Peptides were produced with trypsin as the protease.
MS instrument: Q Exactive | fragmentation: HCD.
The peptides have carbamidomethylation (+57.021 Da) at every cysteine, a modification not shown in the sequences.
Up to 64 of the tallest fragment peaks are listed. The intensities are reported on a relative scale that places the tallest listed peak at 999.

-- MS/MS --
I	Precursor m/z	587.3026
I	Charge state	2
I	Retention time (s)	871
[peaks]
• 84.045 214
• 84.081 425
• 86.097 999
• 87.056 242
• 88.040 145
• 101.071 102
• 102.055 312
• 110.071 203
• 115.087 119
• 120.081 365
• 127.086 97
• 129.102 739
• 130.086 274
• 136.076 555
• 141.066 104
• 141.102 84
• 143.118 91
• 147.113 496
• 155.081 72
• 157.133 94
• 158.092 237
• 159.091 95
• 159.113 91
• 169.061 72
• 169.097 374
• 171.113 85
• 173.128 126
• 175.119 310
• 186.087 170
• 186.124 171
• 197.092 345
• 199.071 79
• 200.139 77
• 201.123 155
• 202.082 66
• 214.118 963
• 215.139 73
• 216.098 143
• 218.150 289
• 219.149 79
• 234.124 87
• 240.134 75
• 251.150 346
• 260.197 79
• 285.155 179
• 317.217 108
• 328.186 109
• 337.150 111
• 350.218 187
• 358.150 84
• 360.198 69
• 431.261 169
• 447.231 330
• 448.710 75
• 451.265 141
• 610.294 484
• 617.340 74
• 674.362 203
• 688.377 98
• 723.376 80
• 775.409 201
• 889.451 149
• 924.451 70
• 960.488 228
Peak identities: 147.113 y1 +K | 218.150 y2 +A | 317.217 y3 +V | 431.261 y4 +N | 617.340 y5 +W | 674.362 y6 +G | 775.409 y7 +T | 889.451 y8 +N | 960.488 y9 +A | 214.118 b2 +VN | 285.155 b3 +A | 129.102 y1-H2O | 130.086 y1-NH3 | 200.139 y2-H2O | 201.123 y2-NH3 | 197.092 b2-NH3 | 186.124 a2 | 358.150 GWN internal | 84.081 imm. K-NH3 | 87.056 imm. N | 159.091 imm. W
Assignment: VNANTGWNVAK (high)
Cleavages seen: 9 of 10; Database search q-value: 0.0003; Neutral mass: 1172.591 Da; Residues the ladder does not order: V1-N2